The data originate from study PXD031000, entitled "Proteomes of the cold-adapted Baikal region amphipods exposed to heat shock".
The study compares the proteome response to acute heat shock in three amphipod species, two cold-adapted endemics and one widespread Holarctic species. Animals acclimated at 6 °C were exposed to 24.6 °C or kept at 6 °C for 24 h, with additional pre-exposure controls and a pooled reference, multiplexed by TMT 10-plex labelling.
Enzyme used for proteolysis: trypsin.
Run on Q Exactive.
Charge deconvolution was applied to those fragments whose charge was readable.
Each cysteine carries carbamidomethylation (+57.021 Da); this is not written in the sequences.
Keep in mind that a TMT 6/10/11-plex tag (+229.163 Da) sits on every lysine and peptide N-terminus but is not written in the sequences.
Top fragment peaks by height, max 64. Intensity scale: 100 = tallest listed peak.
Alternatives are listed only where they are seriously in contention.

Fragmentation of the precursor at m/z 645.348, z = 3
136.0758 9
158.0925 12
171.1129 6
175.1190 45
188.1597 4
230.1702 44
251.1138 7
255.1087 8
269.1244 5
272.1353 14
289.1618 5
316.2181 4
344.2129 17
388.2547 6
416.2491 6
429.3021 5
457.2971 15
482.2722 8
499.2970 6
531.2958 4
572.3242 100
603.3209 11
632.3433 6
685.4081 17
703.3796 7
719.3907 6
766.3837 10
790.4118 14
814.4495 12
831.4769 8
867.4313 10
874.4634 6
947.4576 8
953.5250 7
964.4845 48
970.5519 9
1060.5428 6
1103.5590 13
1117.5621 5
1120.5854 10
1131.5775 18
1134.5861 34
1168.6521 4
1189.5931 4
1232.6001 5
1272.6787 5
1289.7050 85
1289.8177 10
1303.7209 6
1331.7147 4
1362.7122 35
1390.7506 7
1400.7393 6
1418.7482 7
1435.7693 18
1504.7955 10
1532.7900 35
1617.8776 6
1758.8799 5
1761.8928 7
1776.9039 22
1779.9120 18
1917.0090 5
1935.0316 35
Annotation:
175.1190	y1 +R
289.1618	y2 +N
603.3209	y5 +SNL
766.3837	y6 +Y
867.4313	y7 +T
964.4845	y8 +P
1120.5854	y9 +R
1362.7122	y11 +IE
344.2129	b1 +N
457.2971	b2 +L
572.3242	b3 +D
685.4081	b4 +I
814.4495	b5 +E
970.5519	b6 +R
1168.6521	b8 +PT
1331.7147	b9 +Y
1418.7482	b10 +S
1532.7900	b11 +N
158.0925	y1-NH3
272.1353	y2-NH3
947.4576	y8-NH3
1103.5590	y9-NH3
1232.6001	y10-NH3
953.5250	b6-NH3
1400.7393	b10-H2O
316.2181	a1
429.3021	a2
1303.7209	a9
1390.7506	a10
1504.7955	a11
136.0758	imm. Y
230.1702	whole tag
Leading candidate: NLDIERPTYSNLNR 0.99
Modifications: only the fixed ones
Chemical formula: C80[13C]4H137N24[15N]O27
Matched intensity: 58%
Bonds covered: 13 of 13
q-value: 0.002